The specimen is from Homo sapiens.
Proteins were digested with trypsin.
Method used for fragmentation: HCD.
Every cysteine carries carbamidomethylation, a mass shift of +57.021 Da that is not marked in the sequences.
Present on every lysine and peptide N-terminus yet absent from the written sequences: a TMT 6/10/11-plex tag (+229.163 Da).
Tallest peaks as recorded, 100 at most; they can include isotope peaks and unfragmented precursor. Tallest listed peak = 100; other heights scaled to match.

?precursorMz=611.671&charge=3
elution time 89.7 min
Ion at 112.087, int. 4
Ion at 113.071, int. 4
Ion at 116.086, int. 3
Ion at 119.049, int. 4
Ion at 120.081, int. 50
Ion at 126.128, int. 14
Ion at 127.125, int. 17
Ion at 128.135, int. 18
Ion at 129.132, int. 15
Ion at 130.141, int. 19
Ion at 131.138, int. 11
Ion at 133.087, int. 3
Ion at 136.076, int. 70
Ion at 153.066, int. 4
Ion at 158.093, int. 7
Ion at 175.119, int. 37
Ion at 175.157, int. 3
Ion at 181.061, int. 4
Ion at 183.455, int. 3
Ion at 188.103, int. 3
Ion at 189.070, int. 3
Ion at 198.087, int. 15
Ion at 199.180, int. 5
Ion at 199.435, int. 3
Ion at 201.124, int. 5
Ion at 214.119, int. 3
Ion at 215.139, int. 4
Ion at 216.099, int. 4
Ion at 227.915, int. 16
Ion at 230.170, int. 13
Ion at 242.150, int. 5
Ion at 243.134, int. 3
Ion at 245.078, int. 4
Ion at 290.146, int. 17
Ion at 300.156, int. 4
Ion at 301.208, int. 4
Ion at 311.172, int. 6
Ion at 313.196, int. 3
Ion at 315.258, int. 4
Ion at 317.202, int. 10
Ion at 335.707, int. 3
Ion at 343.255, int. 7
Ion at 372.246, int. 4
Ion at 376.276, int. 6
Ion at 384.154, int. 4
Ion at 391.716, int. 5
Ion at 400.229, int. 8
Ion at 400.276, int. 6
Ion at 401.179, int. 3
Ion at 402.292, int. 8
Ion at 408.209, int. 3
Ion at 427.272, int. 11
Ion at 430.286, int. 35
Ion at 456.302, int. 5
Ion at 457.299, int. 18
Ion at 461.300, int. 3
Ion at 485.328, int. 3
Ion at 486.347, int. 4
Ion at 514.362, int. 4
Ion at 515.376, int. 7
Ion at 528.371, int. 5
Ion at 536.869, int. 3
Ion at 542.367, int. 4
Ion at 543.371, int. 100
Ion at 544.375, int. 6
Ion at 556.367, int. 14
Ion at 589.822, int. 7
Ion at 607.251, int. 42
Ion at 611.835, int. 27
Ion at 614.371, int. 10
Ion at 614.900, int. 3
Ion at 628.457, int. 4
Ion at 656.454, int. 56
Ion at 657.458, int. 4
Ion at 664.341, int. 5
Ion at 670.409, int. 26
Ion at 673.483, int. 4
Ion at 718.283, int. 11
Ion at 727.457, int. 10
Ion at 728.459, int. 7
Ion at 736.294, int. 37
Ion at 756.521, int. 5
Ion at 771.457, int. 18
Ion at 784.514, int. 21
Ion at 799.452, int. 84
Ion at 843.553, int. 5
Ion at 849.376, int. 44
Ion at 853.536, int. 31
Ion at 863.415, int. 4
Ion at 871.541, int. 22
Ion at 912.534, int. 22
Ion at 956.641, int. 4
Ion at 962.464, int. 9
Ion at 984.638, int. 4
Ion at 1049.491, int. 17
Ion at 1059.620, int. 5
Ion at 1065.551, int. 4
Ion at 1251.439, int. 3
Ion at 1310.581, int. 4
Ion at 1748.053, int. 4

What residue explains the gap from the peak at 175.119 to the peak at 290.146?
Taking the difference yields 115.027, in agreement with aspartate (D), residue mass 115.027.

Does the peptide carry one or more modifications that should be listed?
Negative.

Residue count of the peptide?
The peptide is 14 residues long.

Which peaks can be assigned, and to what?
y(1) (175.12), y(2) (290.15), y(5) (607.25), y(6) (736.29), y(7) (849.38), y(8) (962.46), y(9) (1049.49), b(1) (317.20), b(2) (430.29), b(3) (543.37), b(4) (656.45), b(5) (784.51), b(6) (871.54), b(7) (984.64), y(1)-NH3 (158.09), y(3)-H2O (401.18), y(6)-H2O (718.28), b(6)-H2O (853.54), a(2) (402.29), a(3) (515.38), a(4) (628.46), a(5) (756.52), a(6) (843.55), a(7) (956.64), internal QS-CO (188.10), internal GM (189.07), internal QS-H2O (198.09), internal SL (201.12), internal IE-CO (215.14), internal QS (216.10), internal LQ (242.15), internal IE (243.13), internal ED (245.08), internal IEG (300.16), R-NH3 immonium (112.09), cleaved tag (230.17), reporter ion (126.13), reporter ion (127.13), reporter ion (128.14), reporter ion (129.13), reporter ion (130.14), reporter ion (131.14), b(3) isotope (544.38), b(4) isotope (657.46)

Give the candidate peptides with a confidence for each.
SILLQSLIEGMEDR
Posterior probability: 99%
Lower-ranked matches: none found

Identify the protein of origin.
Zinc finger FYVE domain-containing protein 16 (ZFYVE16, Q7Z3T8), residues 441 to 454.

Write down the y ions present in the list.
y1, y2, y5, y6, y7, y8 and y9.

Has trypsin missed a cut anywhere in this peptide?
No missed sites.

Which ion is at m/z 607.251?
Identity of m/z 607.251: y(5) - the last 5 residues (GMEDR), charge 1+.